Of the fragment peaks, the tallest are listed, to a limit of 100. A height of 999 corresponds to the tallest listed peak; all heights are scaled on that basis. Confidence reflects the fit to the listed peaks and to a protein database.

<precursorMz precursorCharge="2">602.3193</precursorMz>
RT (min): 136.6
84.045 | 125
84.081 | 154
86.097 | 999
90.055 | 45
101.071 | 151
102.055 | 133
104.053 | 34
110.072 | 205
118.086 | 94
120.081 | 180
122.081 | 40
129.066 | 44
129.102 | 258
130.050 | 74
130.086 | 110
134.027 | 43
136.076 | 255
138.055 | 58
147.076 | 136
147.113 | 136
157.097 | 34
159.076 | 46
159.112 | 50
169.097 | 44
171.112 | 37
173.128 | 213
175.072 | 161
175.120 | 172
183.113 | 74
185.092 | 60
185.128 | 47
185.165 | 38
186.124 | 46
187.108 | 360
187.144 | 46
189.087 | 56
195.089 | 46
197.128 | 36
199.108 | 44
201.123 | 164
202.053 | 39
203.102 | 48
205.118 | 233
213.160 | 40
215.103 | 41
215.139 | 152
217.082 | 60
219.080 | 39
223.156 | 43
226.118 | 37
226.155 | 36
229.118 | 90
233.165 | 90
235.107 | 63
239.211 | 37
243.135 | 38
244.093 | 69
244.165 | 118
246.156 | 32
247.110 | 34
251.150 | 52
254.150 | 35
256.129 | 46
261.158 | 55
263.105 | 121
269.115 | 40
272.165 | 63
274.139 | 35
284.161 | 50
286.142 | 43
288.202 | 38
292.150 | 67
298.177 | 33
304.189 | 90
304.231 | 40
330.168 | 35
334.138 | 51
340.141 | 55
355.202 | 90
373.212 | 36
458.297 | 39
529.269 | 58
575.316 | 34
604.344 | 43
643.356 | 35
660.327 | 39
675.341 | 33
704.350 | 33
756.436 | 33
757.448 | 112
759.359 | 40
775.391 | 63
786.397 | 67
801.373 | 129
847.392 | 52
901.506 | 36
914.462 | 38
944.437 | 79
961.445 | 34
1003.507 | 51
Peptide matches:
1) TVEVAEGETLR [highly likely, 90%]
Elemental formula: C50H86N14O20
Theoretical neutral mass: 1202.6143 Da
Error: +8.1 ppm
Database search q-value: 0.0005
Assignments: 86.097: Imm-L/I, 173.128: a2, 175.120: y1, 201.123: b2, 102.055: Imm-E, 84.045: Imm-E-H2O, 183.113: b2-H2O, 775.391: y7, 1003.507: y9, 288.202: y2, 330.168: b3, 575.316: y5, 704.350: y6

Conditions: The study covers Callithrix jacchus and Mus musculus. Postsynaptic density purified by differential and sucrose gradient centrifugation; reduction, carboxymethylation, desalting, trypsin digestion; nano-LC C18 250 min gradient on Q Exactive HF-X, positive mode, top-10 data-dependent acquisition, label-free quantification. Recorded for this sample: health: normal; time: adult; extract: postsynaptic density fraction. Cleaved with trypsin. MS instrument: Q Exactive HF-X | fragmentation: HCD.